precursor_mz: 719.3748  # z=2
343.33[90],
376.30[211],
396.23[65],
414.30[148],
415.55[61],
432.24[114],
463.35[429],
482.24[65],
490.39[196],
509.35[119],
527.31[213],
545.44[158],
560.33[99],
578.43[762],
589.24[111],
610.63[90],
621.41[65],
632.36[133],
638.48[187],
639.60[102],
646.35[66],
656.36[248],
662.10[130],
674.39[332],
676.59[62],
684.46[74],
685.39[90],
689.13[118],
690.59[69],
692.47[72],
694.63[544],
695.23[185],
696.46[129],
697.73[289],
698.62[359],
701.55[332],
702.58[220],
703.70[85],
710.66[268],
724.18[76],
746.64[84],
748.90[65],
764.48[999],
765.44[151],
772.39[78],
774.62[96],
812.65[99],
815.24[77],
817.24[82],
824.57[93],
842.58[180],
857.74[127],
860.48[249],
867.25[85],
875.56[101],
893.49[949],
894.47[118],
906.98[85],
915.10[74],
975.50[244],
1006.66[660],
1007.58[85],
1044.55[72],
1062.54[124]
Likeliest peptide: SSSGLLEWDSK(tmt)
Estimated confidence: secure
Mods: a TMT 6/10/11-plex tag on K11; Precursor mass error: +0.0 ppm; Explained intensity: 56%; Bond coverage: 7 of 10; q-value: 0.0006; Organism: Mus musculus; Observed mass: 1436.735 Da
Identified fragments: y1 376.30 | b5-18 414.30 | b5 432.24 | y2 463.35 | b6-18 527.31 | b6 545.44 | y3-18 or y7(2+) 560.33 | y3 578.43 | y9(2+) 632.36 | a7 646.35 | b7-18 656.36 | b7 674.39 | precursor-18(2+) 710.66 | y4 764.48 | y4+i 765.44 | b8 860.48 | y5 893.49 | y5+i 894.47 | b9 975.50 | y6 1006.66 | y6+i 1007.58 | b10-18 1044.55 | b10 1062.54

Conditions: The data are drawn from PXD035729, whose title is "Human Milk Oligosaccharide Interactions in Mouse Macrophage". Organism(s): Mus musculus. Recorded for this sample: strain: RAW 264.7; material: macrophage cells; extract: streptavidin enrichment of probe-crosslinked proteins. The protease here was trypsin. Tandem mass spectra were obtained by CID. The fragment scans are low resolution (about ±0.5 m/z).